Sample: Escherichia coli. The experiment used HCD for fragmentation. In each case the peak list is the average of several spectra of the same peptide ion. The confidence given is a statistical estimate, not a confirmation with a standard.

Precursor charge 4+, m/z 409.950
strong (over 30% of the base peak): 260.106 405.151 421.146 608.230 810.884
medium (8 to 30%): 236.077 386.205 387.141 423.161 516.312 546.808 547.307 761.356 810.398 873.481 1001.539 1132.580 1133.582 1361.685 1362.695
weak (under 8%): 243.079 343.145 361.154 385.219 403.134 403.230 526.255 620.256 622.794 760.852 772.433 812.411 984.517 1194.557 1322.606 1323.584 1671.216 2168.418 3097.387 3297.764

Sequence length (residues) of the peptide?
13 amino acid residues.

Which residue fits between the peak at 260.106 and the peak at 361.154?
The difference is 101.048, which corresponds to threonine (T), residue mass 101.048.

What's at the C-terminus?
That is lysine (K).

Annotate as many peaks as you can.
403.230: y_3 +QQK, 516.312: y_4 +I, 772.433: y_6 +QQ, 873.481: y_7 +T, 1001.539: y_8 +Q, 260.106: b_2 +MQ, 361.154: b_3 +T, 385.219: y_3-H2O, 386.205: y_3-NH3, 984.517: y_8-NH3, 243.079: b_2-NH3, 343.145: b_3-H2O

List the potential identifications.
MQTQM[Oxidation]QTQQIQQK
Conf.: 0.99

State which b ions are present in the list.
b2 and b3.